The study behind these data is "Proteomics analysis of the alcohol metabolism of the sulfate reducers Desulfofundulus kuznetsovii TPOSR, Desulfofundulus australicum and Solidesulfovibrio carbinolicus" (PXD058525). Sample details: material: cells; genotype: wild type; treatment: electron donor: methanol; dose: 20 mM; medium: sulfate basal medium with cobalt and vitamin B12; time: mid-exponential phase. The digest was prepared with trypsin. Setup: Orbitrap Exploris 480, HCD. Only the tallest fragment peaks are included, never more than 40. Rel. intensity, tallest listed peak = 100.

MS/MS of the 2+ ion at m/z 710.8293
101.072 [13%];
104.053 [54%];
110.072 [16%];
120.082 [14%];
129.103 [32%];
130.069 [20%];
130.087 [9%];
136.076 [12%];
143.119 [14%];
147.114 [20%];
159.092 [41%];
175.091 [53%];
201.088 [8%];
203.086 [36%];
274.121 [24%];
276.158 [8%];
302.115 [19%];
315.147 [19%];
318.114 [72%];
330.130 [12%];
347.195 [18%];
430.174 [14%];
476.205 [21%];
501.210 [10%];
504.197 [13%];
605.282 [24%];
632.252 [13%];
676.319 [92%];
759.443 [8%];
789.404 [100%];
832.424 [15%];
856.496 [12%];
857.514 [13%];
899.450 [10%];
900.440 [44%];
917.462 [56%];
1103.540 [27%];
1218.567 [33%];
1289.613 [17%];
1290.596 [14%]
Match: MADWQIAEEAEK 99%
Modifications: none
Molecular formula: C61H93N15O22S
Error: +7.0 ppm
Bond coverage: 10 of 11
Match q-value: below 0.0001
Fragment assignments:
101.07  imm(Q)
104.05  imm(M)
129.10  y_1-H2O
130.09  y_1-NH3
147.11  y_1
159.09  imm(W)
175.09  a_2
201.09  internal-AE
203.09  b_2
274.12  internal-DW-CO
276.16  y_2
302.12  internal-DW
315.15  internal-WQ
318.11  b_3
330.13  internal-AEE
347.20  y_3
430.17  internal-DWQ
501.21  internal-ADWQ
504.20  b_4
605.28  y_5
632.25  b_5
676.32  y_6
789.40  y_7
899.45  y_8-H2O
900.44  y_8-NH3
917.46  y_8
1103.54  y_9
1218.57  y_10
1289.61  y_11